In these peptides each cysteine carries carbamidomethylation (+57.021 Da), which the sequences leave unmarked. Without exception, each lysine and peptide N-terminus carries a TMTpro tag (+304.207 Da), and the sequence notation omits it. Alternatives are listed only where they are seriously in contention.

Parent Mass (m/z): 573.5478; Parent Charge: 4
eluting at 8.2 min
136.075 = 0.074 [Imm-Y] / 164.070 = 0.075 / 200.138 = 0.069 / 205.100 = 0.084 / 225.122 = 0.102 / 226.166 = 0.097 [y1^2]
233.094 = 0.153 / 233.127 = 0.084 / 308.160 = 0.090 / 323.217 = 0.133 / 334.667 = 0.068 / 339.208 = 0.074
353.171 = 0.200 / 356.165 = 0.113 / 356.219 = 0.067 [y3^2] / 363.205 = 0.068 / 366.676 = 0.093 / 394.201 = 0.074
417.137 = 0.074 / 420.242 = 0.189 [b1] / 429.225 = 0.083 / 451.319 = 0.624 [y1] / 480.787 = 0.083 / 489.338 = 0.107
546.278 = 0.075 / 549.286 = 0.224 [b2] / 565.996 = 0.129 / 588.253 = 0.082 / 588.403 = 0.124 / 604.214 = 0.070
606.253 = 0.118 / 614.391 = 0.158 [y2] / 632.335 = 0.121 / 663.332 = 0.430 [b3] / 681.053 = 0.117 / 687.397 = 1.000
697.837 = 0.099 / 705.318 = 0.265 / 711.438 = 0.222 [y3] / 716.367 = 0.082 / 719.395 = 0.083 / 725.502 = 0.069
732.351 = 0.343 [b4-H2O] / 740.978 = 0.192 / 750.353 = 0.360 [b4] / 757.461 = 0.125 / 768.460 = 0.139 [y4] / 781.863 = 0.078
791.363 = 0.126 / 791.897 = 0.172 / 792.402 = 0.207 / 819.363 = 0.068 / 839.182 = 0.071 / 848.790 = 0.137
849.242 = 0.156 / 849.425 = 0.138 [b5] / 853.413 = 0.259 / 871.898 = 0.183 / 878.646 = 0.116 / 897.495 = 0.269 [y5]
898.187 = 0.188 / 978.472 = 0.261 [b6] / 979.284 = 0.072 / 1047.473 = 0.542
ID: DENSVELTMAEGPYK 0.99
Molecular formula: C87[13C]14H161N19[15N]4O34S; Calculated mass: 2290.1648 Da; Mass error: -1.2 ppm; Intensity explained: 34%; Cleavages seen: 11 of 14; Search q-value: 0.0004; Source protein: Neutral alpha-glucosidase AB (GANAB, Q14697); Protein positions: 134-148; Organism: Homo sapiens

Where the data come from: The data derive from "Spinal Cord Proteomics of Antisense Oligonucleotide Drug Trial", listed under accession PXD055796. The sample was taken from Homo sapiens. The sample: run type: fraction series; material: spinal cord tissue; extract: high-pH reversed-phase peptide fraction; fraction: 55. The peptides result from digestion with trypsin. The instrument was Orbitrap Astral, and the fragmentation method was HCD.